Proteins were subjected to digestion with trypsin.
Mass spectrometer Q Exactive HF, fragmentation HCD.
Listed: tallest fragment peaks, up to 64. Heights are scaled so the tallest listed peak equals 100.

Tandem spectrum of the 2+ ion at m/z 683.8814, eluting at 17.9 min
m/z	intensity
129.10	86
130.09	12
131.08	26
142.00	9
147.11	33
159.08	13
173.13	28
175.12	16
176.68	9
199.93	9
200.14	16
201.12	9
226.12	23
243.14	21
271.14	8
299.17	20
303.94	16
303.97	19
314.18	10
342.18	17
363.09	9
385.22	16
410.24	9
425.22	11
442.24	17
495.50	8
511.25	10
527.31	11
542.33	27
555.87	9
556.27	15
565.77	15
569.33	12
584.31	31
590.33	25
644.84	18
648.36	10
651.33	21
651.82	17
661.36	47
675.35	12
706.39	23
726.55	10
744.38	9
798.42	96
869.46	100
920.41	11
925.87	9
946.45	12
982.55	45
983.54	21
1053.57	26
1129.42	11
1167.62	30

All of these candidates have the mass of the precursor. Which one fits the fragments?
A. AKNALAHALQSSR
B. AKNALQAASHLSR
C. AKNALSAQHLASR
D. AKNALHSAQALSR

AKNALAHALQSSR, option A. b and y ions with a match: 15 for A, 10 for B, 10 for C and 10 for D.

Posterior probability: 99%
Fragment matches: 175.12 y1; 200.14 b2; 299.17 int NAL; 314.18 b3; 385.22 b4; 569.33 b6; 584.31 y11++; 590.33 y5; 648.36 y12++; 661.36 y6; 706.39 b7; 798.42 y7; 869.46 y8; 982.55 y9; 1053.57 y10; 1167.62 y11